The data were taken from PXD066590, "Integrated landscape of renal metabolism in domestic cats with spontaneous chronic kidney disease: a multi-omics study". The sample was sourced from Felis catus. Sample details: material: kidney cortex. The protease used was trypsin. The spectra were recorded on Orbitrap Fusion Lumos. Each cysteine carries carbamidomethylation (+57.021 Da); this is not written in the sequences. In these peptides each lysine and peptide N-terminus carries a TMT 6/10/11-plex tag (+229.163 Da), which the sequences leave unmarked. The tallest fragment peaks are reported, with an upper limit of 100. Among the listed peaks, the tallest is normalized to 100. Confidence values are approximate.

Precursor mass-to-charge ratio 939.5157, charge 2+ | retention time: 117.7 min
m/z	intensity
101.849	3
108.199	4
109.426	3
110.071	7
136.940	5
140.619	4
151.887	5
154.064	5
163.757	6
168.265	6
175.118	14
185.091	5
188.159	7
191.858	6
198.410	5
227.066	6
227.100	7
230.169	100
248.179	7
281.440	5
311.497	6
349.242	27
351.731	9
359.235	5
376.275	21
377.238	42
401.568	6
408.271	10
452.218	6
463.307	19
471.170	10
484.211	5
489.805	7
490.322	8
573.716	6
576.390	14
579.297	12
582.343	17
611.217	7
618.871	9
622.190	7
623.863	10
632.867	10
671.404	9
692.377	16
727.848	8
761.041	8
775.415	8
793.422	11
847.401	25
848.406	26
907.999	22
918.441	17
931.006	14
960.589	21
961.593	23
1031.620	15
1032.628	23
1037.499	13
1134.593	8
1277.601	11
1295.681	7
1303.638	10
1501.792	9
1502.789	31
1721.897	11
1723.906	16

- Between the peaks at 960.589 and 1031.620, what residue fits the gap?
  gap=71.031; residue=alanine (A); residue mass=71.037

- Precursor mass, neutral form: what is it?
  A neutral mass of 1877.017 Da follows from (m/z − 1.00728) × 2.

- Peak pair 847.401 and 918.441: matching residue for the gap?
  The gap equals 71.040 and corresponds to alanine (A), which has a residue mass of 71.037.

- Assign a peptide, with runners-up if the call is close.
    FPEEDAPSTVLSK [high]

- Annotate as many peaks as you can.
  * 230.169 = whole tag
* 349.242 = a1+
* 376.275 = y1+
* 377.238 = b1+
* 463.307 = y2+
* 471.170 = int PEED
* 576.390 = y3+
* 847.401 = b5+
* 848.406 = b5+ isotope
* 918.441 = b6+
* 931.006 = precursor-NH3++
* 960.589 = y7+
* 961.593 = y7+ isotope
* 1031.620 = y8+
* 1501.792 = y12+

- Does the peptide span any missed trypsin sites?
  Missed sites: 0.

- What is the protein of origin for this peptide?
  Dolichyl-diphosphooligosaccharide--protein glycosyltransferase subunit 2 (RPN2, A0ABI8AH34), residues 547 to 559.

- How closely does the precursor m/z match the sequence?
  -1.0 ppm, based on a calculated m/z of 939.5167.